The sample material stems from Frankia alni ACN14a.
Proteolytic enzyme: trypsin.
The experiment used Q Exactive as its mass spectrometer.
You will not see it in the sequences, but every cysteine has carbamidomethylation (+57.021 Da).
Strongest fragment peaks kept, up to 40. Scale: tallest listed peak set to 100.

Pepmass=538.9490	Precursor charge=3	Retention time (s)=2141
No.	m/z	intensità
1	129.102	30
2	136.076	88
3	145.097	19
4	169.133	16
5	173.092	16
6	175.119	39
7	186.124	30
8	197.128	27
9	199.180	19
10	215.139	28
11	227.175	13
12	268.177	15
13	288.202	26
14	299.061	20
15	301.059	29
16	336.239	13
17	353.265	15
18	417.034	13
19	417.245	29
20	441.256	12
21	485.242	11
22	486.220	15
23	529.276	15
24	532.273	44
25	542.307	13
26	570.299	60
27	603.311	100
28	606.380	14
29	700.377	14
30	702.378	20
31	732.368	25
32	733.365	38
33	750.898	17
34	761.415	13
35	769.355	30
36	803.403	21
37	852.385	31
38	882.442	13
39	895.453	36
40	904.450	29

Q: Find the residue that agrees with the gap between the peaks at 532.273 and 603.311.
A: Difference 71.038, in line with alanine (A) (residue mass 71.037).

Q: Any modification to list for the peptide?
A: The answer is no.

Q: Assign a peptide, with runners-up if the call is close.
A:
1. ELGKPVSSDVADELR (confidence 99%)

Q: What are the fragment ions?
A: y1 (175.119), y2 (288.202), y3 (417.245), y4 (532.273), y5 (603.311), y6 (702.378), b9-H2O (895.453), a2 (215.139), int. PVSSD (486.220)
Looks chimeric with: RLGNEYLYQEMAK [z=3] - b4 (441.256), b5 (570.299), b6 (733.365), y6 (769.355), y7 (882.442)